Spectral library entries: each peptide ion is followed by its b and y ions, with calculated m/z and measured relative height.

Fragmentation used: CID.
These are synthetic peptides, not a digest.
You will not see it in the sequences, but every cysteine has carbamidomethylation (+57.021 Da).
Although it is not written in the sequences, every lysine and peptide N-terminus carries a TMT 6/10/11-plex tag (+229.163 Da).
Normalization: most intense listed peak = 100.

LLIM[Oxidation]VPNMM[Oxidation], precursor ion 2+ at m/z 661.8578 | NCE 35
297.094	4	y2+
343.254	2	b1+
456.338	3	b2+
508.189	77	y4+
569.422	10	b3+
607.258	7	y5+
716.458	8	b4+
754.293	8	y6+
815.526	100	b5+
867.377	2	y7+
980.461	1	y8+
1026.622	7	b7+
1157.662	16	b8+

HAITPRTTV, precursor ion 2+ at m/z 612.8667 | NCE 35
219.134	2	y2+
320.182	3	y3+
337.695	5	y6++
367.229	54	b1+
375.229	1	b5++
394.237	3	y7++
438.266	43	b2+
453.280	29	b6++
476.283	2	y4+
503.803	14	b7++
551.350	46	b3+
554.327	31	b8++
573.336	30	y5+
652.398	47	b4+
674.383	29	y6+
749.451	1	b5+
787.467	50	y7+
858.504	100	y8+

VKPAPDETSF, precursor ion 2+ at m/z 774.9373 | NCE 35
329.239	5	b1+
533.837	100	b6++
598.235	29	y5+
610.822	1	y9++
648.882	38	b8++
686.497	30	b2+
692.398	32	b9++
695.288	11	y6+
854.586	16	b4+
863.378	14	y8+
1066.666	3	b6+
1195.709	3	b7+
1220.636	6	y9+
1296.756	1	b8+

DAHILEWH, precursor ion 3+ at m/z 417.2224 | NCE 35
156.077	29	y1+
277.150	72	b3++
333.692	61	b4++
342.156	41	y2+
345.197	100	b1+
349.187	17	y5++
390.234	16	b5++
453.235	72	y7++
454.756	64	b6++
471.199	20	y3+
547.795	43	b7++
553.293	99	b3+
584.283	82	y4+
666.377	6	b4+
697.367	36	y5+
779.461	1	b5+
908.504	2	b6+